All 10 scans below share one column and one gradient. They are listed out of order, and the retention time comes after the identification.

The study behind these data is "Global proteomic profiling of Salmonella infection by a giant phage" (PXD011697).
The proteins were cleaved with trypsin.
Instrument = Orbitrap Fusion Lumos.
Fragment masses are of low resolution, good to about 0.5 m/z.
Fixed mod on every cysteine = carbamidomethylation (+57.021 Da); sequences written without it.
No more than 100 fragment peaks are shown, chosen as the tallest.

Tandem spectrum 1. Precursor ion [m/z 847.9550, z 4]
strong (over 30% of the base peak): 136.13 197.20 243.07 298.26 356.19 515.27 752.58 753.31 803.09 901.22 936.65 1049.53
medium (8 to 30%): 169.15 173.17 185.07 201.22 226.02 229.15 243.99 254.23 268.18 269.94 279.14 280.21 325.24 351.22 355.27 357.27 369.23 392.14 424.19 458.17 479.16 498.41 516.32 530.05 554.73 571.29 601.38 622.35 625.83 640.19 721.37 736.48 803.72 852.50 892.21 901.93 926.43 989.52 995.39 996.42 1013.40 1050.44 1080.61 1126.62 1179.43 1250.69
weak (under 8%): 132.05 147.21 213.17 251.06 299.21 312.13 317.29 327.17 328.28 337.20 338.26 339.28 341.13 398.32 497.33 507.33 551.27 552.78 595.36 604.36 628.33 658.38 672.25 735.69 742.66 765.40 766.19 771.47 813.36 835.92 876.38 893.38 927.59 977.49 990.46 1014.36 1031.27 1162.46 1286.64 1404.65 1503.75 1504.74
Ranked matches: {"NQLPSGSELSLYDIAPVTPGVAVDLSHIPTAVK": "99%"}
Explained peaks:
* 901.22 = y18^2
* 752.58 = y15^2
* 515.27 = y5
* 243.07 = b2
* 356.19 = b3
* 803.09 = y16^2
* 136.13 = imm. Y
* 936.65 = y19^2
* 1049.53 = y31^3
* 1250.69 = y12
* 226.02 = b2-NH3
* 995.39 = b10-H2O
* 852.50 = y8
* 1013.40 = b10
* 926.43 = b9
* 1080.61 = y10
* 516.32 = y5 iso1
* 625.83 = y12^2
* 357.27 = b3 iso1
* 1126.62 = b11
* 601.38 = y18^3
* 229.15 = y2-NH3
* 1503.75 = y15
* 497.33 = y5-H2O
* 147.21 = y1
* 813.36 = b8
* 765.40 = y7
* 1014.36 = b10 iso1
* 1404.65 = b13
* 628.33 = y6
* 317.29 = y3
* 1504.74 = y15 iso1
Recorded at 99.1 min

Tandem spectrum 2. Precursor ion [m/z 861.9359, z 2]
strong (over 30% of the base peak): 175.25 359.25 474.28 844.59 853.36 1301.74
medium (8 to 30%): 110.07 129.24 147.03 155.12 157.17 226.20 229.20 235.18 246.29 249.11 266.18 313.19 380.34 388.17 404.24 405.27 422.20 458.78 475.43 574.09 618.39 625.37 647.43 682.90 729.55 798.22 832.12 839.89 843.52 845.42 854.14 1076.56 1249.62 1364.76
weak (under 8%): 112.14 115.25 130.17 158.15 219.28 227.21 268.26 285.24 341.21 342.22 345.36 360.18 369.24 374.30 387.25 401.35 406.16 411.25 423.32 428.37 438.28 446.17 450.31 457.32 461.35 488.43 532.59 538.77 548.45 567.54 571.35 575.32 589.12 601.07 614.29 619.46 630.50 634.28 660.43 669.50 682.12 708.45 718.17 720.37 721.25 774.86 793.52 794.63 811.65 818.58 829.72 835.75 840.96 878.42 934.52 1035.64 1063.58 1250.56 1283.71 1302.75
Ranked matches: {"HQRPQPTAFADDLAR": "99%"}
Explained peaks:
* 359.25 = y3
* 474.28 = y4
* 853.36 = precursor-H2O^2
* 175.25 = y1
* 1301.74 = y12
* 422.20 = b3
* 266.18 = b2
* 682.90 = b12^2
* 1249.62 = b11
* 405.27 = b3-NH3
* 1076.56 = y10
* 249.11 = b2-NH3
* 729.55 = y13^2
* 1364.76 = b12
* 229.20 = y2-NH3
* 246.29 = y2
* 458.78 = b8^2
* 404.24 = b3-H2O
* 475.43 = y4 iso1
* 625.37 = b11^2
* 157.17 = y1-H2O
* 647.43 = b5
* 342.22 = y3-NH3
* 341.21 = y3-H2O
* 1302.75 = y12 iso1
* 457.32 = y4-NH3
* 878.42 = y8
* 793.52 = y14^2
* 660.43 = y6
* 538.77 = y10^2
* 1063.58 = b9
* 360.18 = y3 iso1
* 1250.56 = b11 iso1
* 406.16 = b3-NH3 iso1
* 423.32 = b3 iso1
* 1283.71 = y12-H2O
* 571.35 = y5-H2O
Recorded at 47.1 min

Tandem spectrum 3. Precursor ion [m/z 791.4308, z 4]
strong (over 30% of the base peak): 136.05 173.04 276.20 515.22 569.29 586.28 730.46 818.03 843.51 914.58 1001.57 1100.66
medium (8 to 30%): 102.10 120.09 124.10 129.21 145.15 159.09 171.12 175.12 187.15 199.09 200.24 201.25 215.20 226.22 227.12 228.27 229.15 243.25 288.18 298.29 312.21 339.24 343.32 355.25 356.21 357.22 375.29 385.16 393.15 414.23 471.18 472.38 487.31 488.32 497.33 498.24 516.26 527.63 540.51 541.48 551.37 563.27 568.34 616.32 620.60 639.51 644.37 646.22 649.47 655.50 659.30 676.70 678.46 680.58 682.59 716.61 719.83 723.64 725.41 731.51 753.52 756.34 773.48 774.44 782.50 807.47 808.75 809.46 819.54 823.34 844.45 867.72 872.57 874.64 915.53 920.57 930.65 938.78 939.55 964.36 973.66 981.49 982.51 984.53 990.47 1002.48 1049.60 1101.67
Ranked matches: {"TADNLAPIAIHSSTLEIESVVSAINQLVTR": "99%"}
Explained peaks:
* 1001.57 = y9
* 730.46 = y6
* 843.51 = y7
* 818.03 = b16^2
* 914.58 = y8
* 1100.66 = y10
* 276.20 = y2
* 515.22 = b5
* 586.28 = b6
* 173.04 = b2
* 569.29 = b6-NH3
* 1002.48 = y9 iso1
* 375.29 = y3
* 498.24 = b5-NH3
* 616.32 = y5
* 175.12 = y1
* 731.51 = y6 iso1
* 844.45 = y7 iso1
* 874.64 = b17^2
* 488.32 = y4
* 288.18 = b3
* 915.53 = y8 iso1
* 1101.67 = y10 iso1
* 753.52 = b15^2
* 982.51 = b19^2
* 516.26 = b5 iso1
* 984.53 = y9-NH3
* 385.16 = b4-NH3
Recorded at 137.1 min

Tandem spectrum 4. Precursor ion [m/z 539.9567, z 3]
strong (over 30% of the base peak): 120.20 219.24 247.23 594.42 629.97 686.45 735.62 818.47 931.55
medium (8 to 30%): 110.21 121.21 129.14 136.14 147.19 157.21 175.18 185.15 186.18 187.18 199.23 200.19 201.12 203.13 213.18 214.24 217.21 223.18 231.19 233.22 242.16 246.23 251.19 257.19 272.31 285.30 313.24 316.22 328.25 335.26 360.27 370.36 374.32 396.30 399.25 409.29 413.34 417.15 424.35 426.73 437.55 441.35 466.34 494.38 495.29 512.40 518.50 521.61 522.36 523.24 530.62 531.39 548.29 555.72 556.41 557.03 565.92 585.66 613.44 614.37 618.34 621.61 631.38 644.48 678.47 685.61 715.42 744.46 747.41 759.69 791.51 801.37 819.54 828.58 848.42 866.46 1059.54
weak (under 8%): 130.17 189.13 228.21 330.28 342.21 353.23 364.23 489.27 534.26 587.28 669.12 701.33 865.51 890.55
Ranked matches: {"FVLAGAQLAEEDKAR": "99%"}
Explained peaks:
* 120.20 = imm. F
* 219.24 = a2
* 686.45 = y13^2
* 818.47 = y7
* 629.97 = y12^2
* 247.23 = b2
* 594.42 = y11^2
* 931.55 = y8
* 735.62 = y14^2
* 531.39 = a6
* 175.18 = y1
* 747.41 = y6
* 530.62 = y9^2
* 374.32 = y3
* 618.34 = y5
* 1059.54 = y9
* 466.34 = y8^2
* 413.34 = b4-H2O
* 819.54 = y7 iso1
* 360.27 = b3
* 246.23 = y2
* 228.21 = y2-H2O
* 489.27 = y4
* 342.21 = b3-H2O
* 534.26 = precursor-H2O^3
Recorded at 55.7 min

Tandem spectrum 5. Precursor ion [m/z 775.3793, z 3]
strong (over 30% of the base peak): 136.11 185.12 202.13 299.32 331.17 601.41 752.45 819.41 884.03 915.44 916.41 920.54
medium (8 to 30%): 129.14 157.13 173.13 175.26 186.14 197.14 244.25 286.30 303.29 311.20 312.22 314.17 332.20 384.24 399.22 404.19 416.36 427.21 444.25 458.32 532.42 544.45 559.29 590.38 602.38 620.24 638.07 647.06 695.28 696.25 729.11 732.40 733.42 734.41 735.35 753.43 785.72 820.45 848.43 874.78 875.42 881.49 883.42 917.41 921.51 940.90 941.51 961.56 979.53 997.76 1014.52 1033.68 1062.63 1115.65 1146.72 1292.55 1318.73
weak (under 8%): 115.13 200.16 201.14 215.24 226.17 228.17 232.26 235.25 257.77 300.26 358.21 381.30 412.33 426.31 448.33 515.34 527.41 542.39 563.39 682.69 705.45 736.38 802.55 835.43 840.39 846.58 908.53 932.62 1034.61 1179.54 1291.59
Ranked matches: {"SNELDPVNHGDLITSMGQLQR": "99%"}
Explained peaks:
* 920.54 = y8
* 202.13 = b2
* 601.41 = y5
* 331.17 = b3
* 819.41 = y7
* 185.12 = b2-NH3
* 883.42 = y16^2
* 732.40 = y6
* 157.13 = y1-H2O
* 921.51 = y8 iso1
* 314.17 = b3-NH3
* 532.42 = b10^2
* 175.26 = y1
* 997.76 = y18^2
* 785.72 = y14^2
* 303.29 = y2
* 1033.68 = y9
* 602.38 = y5 iso1
* 820.45 = y7 iso1
* 416.36 = y3
* 940.90 = y17^2
* 544.45 = y4
* 559.29 = b5
* 1318.73 = y12
* 427.21 = b4-NH3
* 1146.72 = y10
* 444.25 = b4
* 1034.61 = y9 iso1
* 426.31 = b4-H2O
* 1291.59 = b12
* 527.41 = y4-NH3
Recorded at 71.6 min

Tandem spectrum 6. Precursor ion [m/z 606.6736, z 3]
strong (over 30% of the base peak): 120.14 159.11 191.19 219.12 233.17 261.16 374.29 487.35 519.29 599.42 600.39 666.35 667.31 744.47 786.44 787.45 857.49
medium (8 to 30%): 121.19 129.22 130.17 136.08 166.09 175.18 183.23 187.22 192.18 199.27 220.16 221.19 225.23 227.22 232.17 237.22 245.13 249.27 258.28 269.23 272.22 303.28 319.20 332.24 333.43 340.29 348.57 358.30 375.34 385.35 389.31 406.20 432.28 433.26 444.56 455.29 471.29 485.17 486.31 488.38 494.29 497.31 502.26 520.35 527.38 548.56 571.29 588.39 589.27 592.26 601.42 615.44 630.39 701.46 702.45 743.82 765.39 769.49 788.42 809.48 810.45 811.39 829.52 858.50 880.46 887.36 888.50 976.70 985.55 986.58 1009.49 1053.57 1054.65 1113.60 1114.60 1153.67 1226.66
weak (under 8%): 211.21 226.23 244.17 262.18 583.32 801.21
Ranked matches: {"AFIPYIQQAWILAQR": "99%"}
Explained peaks:
* 219.12 = b2
* 666.35 = b11^2
* 120.14 = imm. F
* 487.35 = y4
* 600.39 = y5
* 191.19 = a2
* 374.29 = y3
* 786.44 = y6
* 159.11 = imm. W
* 857.49 = y7
* 787.45 = y6 iso1
* 601.42 = y5 iso1
* 488.38 = y4 iso1
* 175.18 = y1
* 858.50 = y7 iso1
* 985.55 = y8
* 332.24 = b3
* 1113.60 = y9
* 986.58 = y8 iso1
* 136.08 = imm. Y
* 375.34 = y3 iso1
* 303.28 = y2
* 1114.60 = y9 iso1
* 592.26 = b5
* 1226.66 = y10
* 769.49 = y6-NH3
* 244.17 = y4^2
* 583.32 = y5-NH3
Recorded at 101.6 min

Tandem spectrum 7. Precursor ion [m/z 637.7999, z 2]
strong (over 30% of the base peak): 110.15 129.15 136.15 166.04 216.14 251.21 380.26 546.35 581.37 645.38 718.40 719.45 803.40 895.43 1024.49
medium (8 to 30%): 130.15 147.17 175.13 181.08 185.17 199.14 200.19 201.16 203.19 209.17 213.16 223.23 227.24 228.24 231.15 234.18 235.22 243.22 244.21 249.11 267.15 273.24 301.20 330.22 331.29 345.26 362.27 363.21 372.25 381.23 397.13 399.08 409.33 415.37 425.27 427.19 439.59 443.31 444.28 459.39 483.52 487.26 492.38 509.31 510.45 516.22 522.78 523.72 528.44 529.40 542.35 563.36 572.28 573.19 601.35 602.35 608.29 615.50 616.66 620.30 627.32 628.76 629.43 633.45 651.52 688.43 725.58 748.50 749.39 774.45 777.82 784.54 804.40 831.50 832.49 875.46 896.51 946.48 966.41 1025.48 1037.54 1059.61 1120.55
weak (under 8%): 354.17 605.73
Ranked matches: {"IHEFQQEMGR": "99%"}
Explained peaks:
* 1024.49 = y8
* 581.37 = y9^2
* 251.21 = b2
* 110.15 = imm. H
* 895.43 = y7
* 380.26 = b3
* 620.30 = y5
* 748.50 = y6
* 223.23 = a2
* 175.13 = y1
* 628.76 = precursor-H2O^2
* 362.27 = b3-H2O
* 363.21 = y3
* 492.38 = y4
* 509.31 = b4-H2O
* 749.39 = y6 iso1
* 896.51 = y7 iso1
* 381.23 = b3 iso1
Recorded at 38.0 min

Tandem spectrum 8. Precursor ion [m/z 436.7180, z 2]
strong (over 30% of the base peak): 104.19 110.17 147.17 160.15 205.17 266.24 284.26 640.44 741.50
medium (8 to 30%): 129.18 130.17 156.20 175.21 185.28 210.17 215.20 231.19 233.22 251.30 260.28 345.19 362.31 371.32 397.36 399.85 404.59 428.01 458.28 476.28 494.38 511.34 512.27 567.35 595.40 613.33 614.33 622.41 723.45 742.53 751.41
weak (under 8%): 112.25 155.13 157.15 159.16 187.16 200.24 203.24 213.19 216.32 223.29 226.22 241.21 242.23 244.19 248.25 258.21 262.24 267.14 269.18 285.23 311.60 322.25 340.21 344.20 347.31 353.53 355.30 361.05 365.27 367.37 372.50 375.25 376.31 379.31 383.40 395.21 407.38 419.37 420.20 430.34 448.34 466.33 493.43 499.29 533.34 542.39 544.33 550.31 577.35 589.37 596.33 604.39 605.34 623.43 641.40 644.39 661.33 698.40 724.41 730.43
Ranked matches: {"MTENIHK": "99%"}
Explained peaks:
* 741.50 = y6
* 284.26 = y2
* 640.44 = y5
* 205.17 = a2
* 266.24 = y2-H2O
* 110.17 = imm. H
* 147.17 = y1
* 511.34 = y4
* 129.18 = y1-H2O
* 494.38 = y4-NH3
* 622.41 = y5-H2O
* 233.22 = b2
* 371.32 = y6^2
* 428.01 = precursor-H2O^2
* 397.36 = y3
* 215.20 = b2-H2O
* 723.45 = y6-H2O
* 362.31 = b3
* 476.28 = b4
* 742.53 = y6 iso1
* 458.28 = b4-H2O
* 512.27 = y4 iso1
* 344.20 = b3-H2O
* 641.40 = y5 iso1
* 589.37 = b5
* 379.31 = y3-H2O
Recorded at 30.1 min

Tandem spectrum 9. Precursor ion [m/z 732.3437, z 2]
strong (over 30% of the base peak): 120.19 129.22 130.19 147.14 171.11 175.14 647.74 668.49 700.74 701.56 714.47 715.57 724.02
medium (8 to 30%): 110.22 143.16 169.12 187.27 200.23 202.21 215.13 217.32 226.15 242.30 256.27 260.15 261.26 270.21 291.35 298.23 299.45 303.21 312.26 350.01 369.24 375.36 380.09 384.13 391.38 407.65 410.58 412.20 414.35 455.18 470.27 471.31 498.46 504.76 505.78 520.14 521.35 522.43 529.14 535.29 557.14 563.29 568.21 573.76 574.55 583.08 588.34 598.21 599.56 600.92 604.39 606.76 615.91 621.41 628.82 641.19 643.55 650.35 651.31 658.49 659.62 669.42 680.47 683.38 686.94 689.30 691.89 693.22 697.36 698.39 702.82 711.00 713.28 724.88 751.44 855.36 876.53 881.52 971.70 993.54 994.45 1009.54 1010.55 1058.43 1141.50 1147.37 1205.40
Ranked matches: {"AVM[Oxidation]HEETENFLK": "99%"}
Explained peaks:
* 147.14 = y1
* 120.19 = imm. F
* 647.74 = y10^2
* 171.11 = b2
* 260.15 = y2
* 1009.54 = y8
* 650.35 = y5
* 713.28 = b6
* 143.16 = a2
* 455.18 = b4
* 573.76 = y9^2
* 521.35 = y4
* 751.44 = y6
Recorded at 41.7 min

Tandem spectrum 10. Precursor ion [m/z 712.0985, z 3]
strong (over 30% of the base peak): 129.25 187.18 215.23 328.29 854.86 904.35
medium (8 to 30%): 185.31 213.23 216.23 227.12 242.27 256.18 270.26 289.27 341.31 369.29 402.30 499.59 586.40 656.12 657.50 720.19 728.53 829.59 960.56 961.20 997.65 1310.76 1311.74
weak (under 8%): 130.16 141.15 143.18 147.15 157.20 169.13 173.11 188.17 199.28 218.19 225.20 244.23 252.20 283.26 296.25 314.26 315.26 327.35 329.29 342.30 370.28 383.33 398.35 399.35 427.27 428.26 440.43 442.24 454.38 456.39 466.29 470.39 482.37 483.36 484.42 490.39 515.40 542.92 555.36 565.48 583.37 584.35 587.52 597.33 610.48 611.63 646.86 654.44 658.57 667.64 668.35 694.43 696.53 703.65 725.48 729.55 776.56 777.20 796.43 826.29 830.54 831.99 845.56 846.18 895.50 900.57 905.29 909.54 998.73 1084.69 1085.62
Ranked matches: {"TLLVGVIKPESPATAAAILAAK": "99%"}
Explained peaks:
* 215.23 = b2
* 187.18 = a2
* 854.86 = y18^2
* 328.29 = b3
* 129.25 = y1-H2O
* 904.35 = y19^2
* 1310.76 = y14
* 720.19 = y15^2
* 1311.74 = y14 iso1
* 657.50 = y7
* 829.59 = y9
* 656.12 = y14^2
* 960.56 = y20^2
* 997.65 = y11
* 289.27 = y3
* 728.53 = y8
* 586.40 = y6
* 402.30 = y4
* 499.59 = y11^2
* 427.27 = b4
* 583.37 = b6
* 218.19 = y2
* 900.57 = y10
* 515.40 = y5
* 484.42 = b5
* 998.73 = y11 iso1
* 830.54 = y9 iso1
* 147.15 = y1
* 729.55 = y8 iso1
* 1084.69 = y12
* 776.56 = y16^2
* 587.52 = y6 iso1
* 658.57 = y7 iso1
* 565.48 = b6-H2O
* 1085.62 = y12 iso1
* 584.35 = b6 iso1
* 542.92 = y12^2
* 696.53 = b7
Recorded at 82.9 min